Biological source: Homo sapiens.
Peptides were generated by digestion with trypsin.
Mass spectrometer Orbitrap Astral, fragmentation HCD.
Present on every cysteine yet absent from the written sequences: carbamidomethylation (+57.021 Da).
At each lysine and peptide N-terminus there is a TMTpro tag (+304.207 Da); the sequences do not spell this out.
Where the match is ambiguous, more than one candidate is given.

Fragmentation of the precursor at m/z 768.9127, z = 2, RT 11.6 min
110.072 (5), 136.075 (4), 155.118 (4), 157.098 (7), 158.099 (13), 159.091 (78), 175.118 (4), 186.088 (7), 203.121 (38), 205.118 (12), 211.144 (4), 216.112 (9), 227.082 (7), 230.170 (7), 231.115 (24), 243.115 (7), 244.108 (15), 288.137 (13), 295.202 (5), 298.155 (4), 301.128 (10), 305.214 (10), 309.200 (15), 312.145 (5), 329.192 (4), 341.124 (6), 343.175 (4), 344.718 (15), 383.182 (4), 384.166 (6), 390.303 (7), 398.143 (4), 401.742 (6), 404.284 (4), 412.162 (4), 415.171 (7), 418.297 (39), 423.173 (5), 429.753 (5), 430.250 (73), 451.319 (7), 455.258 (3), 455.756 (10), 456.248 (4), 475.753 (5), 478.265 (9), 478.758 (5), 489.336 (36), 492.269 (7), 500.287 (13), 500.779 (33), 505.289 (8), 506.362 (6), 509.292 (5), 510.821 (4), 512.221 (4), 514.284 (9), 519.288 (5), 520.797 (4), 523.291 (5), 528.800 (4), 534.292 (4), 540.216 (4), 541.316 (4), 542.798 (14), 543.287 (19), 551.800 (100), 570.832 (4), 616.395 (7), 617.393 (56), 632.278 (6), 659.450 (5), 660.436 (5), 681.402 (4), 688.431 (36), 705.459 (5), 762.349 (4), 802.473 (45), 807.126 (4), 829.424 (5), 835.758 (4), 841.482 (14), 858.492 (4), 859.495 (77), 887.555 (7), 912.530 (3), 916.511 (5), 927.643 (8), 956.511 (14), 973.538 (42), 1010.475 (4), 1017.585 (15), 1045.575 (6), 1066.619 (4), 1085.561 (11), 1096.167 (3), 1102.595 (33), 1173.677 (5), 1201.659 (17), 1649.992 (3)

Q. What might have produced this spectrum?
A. LAQANGWGVMVS
Conf.: very strong

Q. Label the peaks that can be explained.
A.
159.091,imm W
205.118,y2
288.137,internal-GVM
301.128,internal-GWG
305.214,whole tag
343.175,internal-WGV
390.303,a1
415.171,internal-NGWG
418.297,b1
489.336,b2
617.393,b3
660.436,a4
688.431,b4
802.473,b5
841.482,b6-18
859.495,b6
1017.585,a7
1045.575,b7
1085.561,b8-17
1102.595,b8
1201.659,b9